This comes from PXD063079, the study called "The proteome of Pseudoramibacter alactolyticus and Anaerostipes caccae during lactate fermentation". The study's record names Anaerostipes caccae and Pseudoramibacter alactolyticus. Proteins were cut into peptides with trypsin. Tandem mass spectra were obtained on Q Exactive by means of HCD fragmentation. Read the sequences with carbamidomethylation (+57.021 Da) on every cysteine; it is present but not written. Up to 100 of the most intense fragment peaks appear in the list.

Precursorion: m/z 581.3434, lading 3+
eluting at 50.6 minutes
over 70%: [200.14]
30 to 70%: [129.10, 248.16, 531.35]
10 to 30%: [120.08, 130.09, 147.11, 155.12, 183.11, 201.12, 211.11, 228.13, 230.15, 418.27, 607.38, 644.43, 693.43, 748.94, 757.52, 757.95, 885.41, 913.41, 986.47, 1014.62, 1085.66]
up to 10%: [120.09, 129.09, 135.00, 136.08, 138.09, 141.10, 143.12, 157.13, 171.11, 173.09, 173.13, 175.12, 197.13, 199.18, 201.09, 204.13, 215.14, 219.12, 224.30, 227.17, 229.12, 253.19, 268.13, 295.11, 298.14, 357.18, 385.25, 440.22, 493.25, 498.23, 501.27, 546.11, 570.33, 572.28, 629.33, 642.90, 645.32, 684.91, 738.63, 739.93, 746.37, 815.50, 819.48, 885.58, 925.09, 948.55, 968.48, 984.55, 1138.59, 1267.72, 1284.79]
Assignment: NLETAKAEQIILGITK, 99%
PTMs: none | Share of listed intensity explained: 68% | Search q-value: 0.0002 | Protein match: DNA-directed RNA polymerase subunit beta' (rpoC, B0MHE6) | Protein positions: 1100-1115 | Observed mass: 1741.008 Da
Peak assignments: 129.10 is y1-H2O; 130.09 is y1-NH3; 143.12 is int(LG-CO); 147.11 is y1; 171.11 is int(LG); 173.09 is int(TA); 197.13 is int(IT-H2O); 199.18 is int(II-CO); 200.14 is a2; 201.09 is int(AE); 201.12 is y4-NH3(2+); 211.11 is b2-NH3; 215.14 is int(IT); 227.17 is int(II); 228.13 is b2; 230.15 is y2-H2O; 248.16 is y2; 357.18 is b3; 418.27 is y4; 493.25 is b9(2+); 531.35 is y5; 607.38 is y11(2+); 642.90 is y12(2+); 644.43 is y6; 684.91 is y13-NH3(2+); 693.43 is y13(2+); 748.94 is y14-H2O(2+); 757.52 is y7; 757.95 is y14(2+); 885.58 is y8; 968.48 is b9-NH3; 1014.62 is y9; 1085.66 is y10; 1284.79 is y12